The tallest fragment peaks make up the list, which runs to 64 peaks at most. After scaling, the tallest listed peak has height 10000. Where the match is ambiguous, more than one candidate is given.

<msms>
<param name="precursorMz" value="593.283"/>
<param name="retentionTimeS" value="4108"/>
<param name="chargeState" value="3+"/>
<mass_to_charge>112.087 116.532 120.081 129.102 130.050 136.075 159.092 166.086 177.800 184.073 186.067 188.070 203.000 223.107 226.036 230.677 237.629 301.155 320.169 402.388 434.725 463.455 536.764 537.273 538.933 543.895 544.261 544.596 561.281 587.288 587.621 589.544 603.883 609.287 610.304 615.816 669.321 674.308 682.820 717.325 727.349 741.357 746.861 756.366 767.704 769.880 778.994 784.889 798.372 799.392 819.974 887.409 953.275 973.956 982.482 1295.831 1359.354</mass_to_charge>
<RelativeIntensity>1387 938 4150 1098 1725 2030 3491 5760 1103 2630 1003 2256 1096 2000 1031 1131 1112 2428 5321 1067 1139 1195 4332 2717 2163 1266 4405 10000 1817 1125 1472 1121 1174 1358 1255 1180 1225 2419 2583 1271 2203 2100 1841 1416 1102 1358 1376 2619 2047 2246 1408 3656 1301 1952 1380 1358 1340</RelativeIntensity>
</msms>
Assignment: (ac)-SRQFSSRSGYRSGGGF (probable, 90%)
Elemental formula: C75H112N26O25 | Monoisotopic mass: 1776.8292 Da | Residues whose order the peaks leave open: S5-R7, S8-G14
Fragment assignments: imm R-NH3 (112.087), imm F (120.081), b1 (130.050), imm Y (136.075), y1 (166.086), y2 (223.107), b4-NH3 (544.261), b4 (561.281), parent-H2O(3+) (587.288), parent-H2O(3+) 13C (587.621), y12(2+) (609.287), b11-NH3(2+) (669.321), y13-NH3(2+) (674.308), y13(2+) (682.820), b6-H2O (717.325), b13-NH3(2+) (741.357), y14(2+) (746.861), b15-NH3(2+) (798.372), y9 (887.409)

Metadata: Organism of origin: Homo sapiens. Undigested sample; no protease applied. The fragments were produced by HCD.